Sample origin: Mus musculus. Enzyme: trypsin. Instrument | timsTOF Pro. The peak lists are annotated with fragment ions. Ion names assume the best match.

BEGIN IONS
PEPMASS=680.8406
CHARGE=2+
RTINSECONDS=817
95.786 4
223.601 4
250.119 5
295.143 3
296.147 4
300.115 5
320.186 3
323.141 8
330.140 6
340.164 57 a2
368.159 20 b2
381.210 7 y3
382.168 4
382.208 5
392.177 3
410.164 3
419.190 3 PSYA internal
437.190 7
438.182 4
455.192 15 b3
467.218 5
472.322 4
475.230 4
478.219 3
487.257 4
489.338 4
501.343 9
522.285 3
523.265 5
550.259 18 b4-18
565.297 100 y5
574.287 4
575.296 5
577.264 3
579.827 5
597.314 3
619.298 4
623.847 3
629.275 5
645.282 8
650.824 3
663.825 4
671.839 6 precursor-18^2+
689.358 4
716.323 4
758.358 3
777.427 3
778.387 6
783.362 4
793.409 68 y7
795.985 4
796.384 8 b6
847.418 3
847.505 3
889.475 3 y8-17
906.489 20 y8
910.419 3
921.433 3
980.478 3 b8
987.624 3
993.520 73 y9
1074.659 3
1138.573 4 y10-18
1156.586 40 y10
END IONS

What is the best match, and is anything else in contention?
{"(cam)-FYSLLDPSYAK": "85%"}